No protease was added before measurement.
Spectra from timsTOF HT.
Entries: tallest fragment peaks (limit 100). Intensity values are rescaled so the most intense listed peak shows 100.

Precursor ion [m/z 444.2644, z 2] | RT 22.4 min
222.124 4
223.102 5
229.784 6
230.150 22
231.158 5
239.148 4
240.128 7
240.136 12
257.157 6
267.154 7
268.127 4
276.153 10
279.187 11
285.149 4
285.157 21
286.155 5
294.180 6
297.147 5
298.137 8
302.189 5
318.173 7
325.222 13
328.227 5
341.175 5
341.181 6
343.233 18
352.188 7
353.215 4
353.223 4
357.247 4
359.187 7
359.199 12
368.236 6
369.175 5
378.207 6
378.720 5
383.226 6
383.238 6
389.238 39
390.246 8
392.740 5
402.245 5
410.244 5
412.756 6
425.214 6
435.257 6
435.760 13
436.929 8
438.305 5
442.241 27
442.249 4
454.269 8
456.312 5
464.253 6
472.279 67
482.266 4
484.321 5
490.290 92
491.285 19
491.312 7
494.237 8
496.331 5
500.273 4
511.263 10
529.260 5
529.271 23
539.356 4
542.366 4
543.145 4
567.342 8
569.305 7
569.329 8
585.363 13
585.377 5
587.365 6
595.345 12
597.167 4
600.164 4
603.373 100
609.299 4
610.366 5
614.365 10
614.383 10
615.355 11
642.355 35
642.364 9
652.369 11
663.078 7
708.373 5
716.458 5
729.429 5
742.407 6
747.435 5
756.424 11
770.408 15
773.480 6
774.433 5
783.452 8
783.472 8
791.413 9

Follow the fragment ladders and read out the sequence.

Precursor: m/z 444.2644; charge: 2+; neutral mass: 886.514 Da.

In the y series, reading runs from the C-terminus and begins at water plus a proton (19.018):
y 389.238: +370.220 = an unassigned stretch
y 490.290: +101.052 = T
y 603.373: +113.083 = L/I
y 716.458: +113.085 = L/I
y 773.480: +57.022 = G
Last y ion to whole peptide (MH+): 114.04 = N

The b series goes from the N-terminus, and its starting value is a proton (1.007):
b 285.157: +284.150 = possibly Q + R (order not shown)
b 756.424: +471.267 = an unassigned stretch
From the final b ion to the whole peptide (MH+ minus water): 113.09 = L/I

Between the cleavages of b 756.424 and y 389.238, by the precursor mass: 257.13 = possibly A + W, or E + K, or R + T (order not shown)

Together the steps give NGLLT[257.13]L, with each open stretch written as its mass. L is written for L/I.

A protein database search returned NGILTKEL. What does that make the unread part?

KE weighs 257.138, for the gap of 257.13.
The whole peptide comes to 886.512 Da, against 886.514 measured.

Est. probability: 0.99
Fragment matches: 268.127 = b3-NH3, 285.157 = b3, 302.189 = y5(2+), 325.222 = int LTK-H2O, 328.227 = int ILT, 343.233 = int LTK, 378.720 = b7(2+), 389.238 = y3, 435.257 = parent-H2O(2+), 472.279 = y4-H2O, 482.266 = b5-NH3, 490.290 = y4, 585.363 = y5-H2O, 603.373 = y5, 716.458 = y6, 756.424 = b7, 773.480 = y7